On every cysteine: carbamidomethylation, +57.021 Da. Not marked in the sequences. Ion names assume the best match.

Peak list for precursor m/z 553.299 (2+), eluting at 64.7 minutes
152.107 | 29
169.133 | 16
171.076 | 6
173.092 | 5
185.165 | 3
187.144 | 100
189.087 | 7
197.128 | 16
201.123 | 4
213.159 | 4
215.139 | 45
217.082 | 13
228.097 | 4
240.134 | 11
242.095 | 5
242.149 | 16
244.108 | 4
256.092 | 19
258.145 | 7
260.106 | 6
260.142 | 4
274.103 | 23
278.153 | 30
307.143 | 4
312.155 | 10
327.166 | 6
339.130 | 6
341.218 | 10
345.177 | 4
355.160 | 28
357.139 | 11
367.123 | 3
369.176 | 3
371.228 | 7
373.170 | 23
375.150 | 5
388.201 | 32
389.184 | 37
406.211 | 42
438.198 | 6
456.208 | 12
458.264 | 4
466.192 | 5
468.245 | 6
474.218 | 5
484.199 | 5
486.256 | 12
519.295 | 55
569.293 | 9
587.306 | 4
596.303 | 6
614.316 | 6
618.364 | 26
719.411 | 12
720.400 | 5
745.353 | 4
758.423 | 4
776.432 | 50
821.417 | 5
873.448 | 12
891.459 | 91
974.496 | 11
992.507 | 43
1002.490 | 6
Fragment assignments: 187.144 (a2), 891.459 (y8), 519.295 (y4), 776.432 (y7), 215.139 (b2), 992.507 (y9), 406.211 (y3), 389.184 (y3-NH3), 388.201 (y3-H2O), 278.153 (y2), 618.364 (y5), 274.103 (int. TDG), 373.170 (int. DGTV), 256.092 (int. TDG-H2O), 242.149 (int. IQ), 197.128 (b2-H2O), 217.082 (int. TD), 719.411 (y6), 873.448 (y8-H2O), 240.134 (int. GTV-H2O), 974.496 (y9-H2O), 341.218 (int. VIQ), 312.155 (b3-H2O), 569.293 (b6-H2O), 189.087 (int. TD-CO), 258.145 (int. GTV), 371.228 (int. GTVI), 260.106 (int. QM), 375.150 (int. TDGT), 758.423 (y7-H2O), 213.159 (int. VI), 260.142 (y2-H2O), 587.306 (b6), 201.123 (int. TV), 185.165 (int. VI-CO), 369.176 (b4-H2O)
Candidates, best first:
* LTDGTVIQMK (very high, 99%)
Modified residues: none | Chemical formula: C47H84N12O16S | From protein: Large ribosomal subunit protein bL31 (rpmE, Q5LNE9) | Organism: Ruegeria pomeroyi | Observed mass: 1104.583 Da | Order taken from the database: M9-K10

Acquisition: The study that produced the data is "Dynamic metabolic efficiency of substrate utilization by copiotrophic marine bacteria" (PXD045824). Organisms in this study: Alteromonas macleodii and Ruegeria pomeroyi DSS-3. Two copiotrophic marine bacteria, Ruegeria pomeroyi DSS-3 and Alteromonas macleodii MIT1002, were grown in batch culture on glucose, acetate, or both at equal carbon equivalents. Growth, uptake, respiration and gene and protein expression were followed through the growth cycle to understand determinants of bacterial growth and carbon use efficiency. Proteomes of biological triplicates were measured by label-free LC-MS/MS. Sample details: strain: DSS-3; material: cells; medium: acetate. The peptides result from digestion with trypsin. Instrument of acquisition: Orbitrap Fusion.